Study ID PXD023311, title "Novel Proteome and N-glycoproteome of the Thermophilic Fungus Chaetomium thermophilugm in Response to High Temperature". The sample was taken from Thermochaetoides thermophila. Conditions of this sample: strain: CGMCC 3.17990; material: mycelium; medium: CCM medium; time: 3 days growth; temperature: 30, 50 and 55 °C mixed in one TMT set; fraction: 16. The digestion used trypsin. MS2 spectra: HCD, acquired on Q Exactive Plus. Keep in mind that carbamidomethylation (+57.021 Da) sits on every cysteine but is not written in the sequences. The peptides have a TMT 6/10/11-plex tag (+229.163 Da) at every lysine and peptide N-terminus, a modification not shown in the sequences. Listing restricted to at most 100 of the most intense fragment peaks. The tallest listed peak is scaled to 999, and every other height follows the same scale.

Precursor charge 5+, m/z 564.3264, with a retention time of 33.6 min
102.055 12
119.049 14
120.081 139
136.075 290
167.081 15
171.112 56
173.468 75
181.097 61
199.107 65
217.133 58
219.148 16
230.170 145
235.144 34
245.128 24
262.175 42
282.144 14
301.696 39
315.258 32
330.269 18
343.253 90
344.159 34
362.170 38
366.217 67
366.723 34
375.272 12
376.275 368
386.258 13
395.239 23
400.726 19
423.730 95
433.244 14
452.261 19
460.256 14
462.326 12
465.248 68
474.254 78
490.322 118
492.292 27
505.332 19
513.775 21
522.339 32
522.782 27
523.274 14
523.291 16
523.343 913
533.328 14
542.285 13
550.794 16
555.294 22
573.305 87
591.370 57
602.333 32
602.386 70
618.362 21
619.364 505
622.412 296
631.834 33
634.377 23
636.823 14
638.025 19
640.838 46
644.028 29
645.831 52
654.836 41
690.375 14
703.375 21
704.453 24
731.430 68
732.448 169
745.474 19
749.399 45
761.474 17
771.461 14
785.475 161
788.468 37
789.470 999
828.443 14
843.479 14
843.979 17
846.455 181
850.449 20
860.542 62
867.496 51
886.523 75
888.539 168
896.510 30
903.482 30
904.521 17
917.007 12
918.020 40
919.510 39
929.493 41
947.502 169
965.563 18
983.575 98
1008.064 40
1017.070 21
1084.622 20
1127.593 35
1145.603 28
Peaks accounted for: y1 (376.275) | y2 (523.343) | y2^2 (262.175) | y3 (622.412) | y4 (785.475) | y5 (886.523) | y6 (983.575) | y6^2 (492.292) | y7 (1084.622) | y10^2 (843.479) | y11^2 (917.007) | y12^3 (644.028) | b1 (343.253) | b2 (490.322) | b3 (619.364) | b4 (732.448) | b5 (789.470) | b6 (888.539) | b11^2 (867.496) | b12^2 (918.020) | b14^2 (1017.070) | y2-18 (505.332) | y6-18 (965.563) | b5-18 (771.461) | b14-18^2 (1008.064) | a1 (315.258) | a2 (462.326) | a3 (591.370) | a4 (704.453) | a5 (761.474) | a6 (860.542) | int LG (171.112) | int TP-18 (181.097) | int TP (199.107) | int PF-28 (217.133) | int PF (245.128) | int PTY-18 (344.159) | int PTY (362.170) | int KED (602.333) | int PFK (602.386) | int FKE (634.377) | int PFKE (731.430) | int FKED (749.399) | int PFKED (846.455) | int PFKEDT (947.502) | immonium E (102.055) | immonium F (120.081) | immonium Y (136.075) | whole tag (230.170) | y10^2+i (843.979)
Assignment: LFELGVPFKEDTPTYVFK (confidence 99%)
Modified residues: only the fixed ones
Elemental formula: C128[13C]12H212N23[15N]3O34
Error: -0.6 ppm
Matched intensity: 80%
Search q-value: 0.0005
Measured neutral mass: 2816.596 Da
Order not fixed by the main ion series: K9-D11